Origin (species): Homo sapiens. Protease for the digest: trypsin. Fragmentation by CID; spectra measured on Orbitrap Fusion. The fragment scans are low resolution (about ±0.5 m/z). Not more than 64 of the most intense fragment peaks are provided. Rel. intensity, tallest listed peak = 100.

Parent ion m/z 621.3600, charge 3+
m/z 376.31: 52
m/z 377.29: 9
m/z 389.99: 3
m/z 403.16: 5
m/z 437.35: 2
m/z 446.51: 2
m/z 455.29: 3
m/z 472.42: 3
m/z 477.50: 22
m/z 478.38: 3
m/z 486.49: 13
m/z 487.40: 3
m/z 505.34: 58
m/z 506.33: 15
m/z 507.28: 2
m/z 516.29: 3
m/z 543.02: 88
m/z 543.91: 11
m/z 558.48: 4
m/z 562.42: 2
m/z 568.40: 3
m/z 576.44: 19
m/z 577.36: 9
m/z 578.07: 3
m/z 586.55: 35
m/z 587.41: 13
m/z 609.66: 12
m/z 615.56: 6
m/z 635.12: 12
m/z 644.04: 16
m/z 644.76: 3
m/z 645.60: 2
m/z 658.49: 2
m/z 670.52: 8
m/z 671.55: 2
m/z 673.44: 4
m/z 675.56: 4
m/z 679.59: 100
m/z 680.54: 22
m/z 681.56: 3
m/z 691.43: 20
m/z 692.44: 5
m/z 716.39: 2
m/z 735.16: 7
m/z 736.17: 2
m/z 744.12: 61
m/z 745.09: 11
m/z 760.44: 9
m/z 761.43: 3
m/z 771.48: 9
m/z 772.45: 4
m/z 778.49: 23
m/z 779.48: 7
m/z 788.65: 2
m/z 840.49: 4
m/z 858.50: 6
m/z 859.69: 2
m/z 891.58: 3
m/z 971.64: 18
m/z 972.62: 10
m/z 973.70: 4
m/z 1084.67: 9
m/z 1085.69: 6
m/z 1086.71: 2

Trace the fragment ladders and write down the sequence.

Charge 3+ and m/z 621.3600 put the neutral mass of the precursor at 1861.058 Da.

In the y series, reading runs from the C-terminus and begins at water plus a proton (19.018):
y1 376.31: +357.29 = K(+229.16)
y2 505.34: +129.03 = E
y3 576.44: +71.10 = A
y4 691.43: +114.99 = D
y5 778.49: +87.06 = S
y6 891.58: +113.09 = L/I
What remains between the final y ion and the whole peptide (MH+)? 970.49 = a gap (residues unknown)

For the b series, read from the N-terminus and start from a proton (1.007):
b2 472.42: +471.41 = a mass that would fit E + L/I, or N + Q, after taking off the terminal +229.16
b3 658.49: +186.07 = W
b4 771.48: +112.99 = L/I
b5 858.50: +87.02 = S
b6 971.64: +113.14 = L/I
b7 1084.67: +113.03 = L/I

Combined: <gap 471.41>WLSLLSDAEK(tmt). These steps give only the mass of each gap. L is written for L/I.

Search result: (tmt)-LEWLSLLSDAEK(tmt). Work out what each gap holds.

Gap 471.41 -> (tmt)-LE (471.290)
Calculated mass 1861.060 Da; observed 1861.058 Da.

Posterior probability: 99%
Fragment ions:
376.31 y_1
505.34 y_2
576.44 y_3
691.43 y_4
778.49 y_5
891.58 y_6
472.42 b_2
658.49 b_3
771.48 b_4
858.50 b_5
971.64 b_6
486.49 b_6^2+
1084.67 b_7
543.02 b_7^2+
586.55 b_8^2+
644.04 b_9^2+
679.59 b_10^2+
744.12 b_11^2+
558.48 y_3-H2O
673.44 y_4-H2O
840.49 b_5-H2O
477.50 b_6-H2O^2+
635.12 b_9-H2O^2+
760.44 y_11^2+ or y_5-H2O
377.29 y_1 iso1
506.33 y_2 iso1
577.36 y_3 iso1
692.44 y_4 iso1
772.45 b_4 iso1
779.48 y_5 iso1
859.69 b_5 iso1
972.62 b_6 iso1
1085.69 b_7 iso1